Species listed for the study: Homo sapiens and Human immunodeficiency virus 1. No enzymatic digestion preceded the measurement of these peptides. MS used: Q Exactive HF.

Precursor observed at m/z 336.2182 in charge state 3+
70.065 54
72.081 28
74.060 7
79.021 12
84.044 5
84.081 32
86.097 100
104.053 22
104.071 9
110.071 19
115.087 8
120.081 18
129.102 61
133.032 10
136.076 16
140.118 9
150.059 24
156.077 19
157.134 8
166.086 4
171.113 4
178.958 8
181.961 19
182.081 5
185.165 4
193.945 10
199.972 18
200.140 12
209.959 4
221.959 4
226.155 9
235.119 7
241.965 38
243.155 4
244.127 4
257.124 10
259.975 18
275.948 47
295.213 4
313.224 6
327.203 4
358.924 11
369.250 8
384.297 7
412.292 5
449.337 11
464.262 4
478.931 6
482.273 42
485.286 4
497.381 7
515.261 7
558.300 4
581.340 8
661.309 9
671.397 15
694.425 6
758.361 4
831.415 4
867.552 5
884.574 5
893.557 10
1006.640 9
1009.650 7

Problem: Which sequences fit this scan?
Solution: IAKLVPKTH
Assignment confidence: 99%

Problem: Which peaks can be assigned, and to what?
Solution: {"immonium P": 70.065, "immonium V": 72.081, "immonium T": 74.060, "immonium K-NH3": 84.081, "immonium L/I": 86.097, "immonium H": 110.071, "y1": 156.077, "a2": 157.134, "y2": 257.124, "b3-H2O": 295.213, "b3": 313.224, "int. PKT": 327.203, "int. AKLV": 412.292, "y4-H2O": 464.262, "y4": 482.273, "y5": 581.340, "y6": 694.425, "y8": 893.557, "precursor": 1006.640}

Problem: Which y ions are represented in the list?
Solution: y1, y2, y4, y5, y6 and y8.

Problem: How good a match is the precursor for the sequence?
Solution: theoretical_mz=336.2184; error=-0.7 ppm.

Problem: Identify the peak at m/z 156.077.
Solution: The signal at m/z 156.077 corresponds to y1, namely the last residue (H), charge 1+.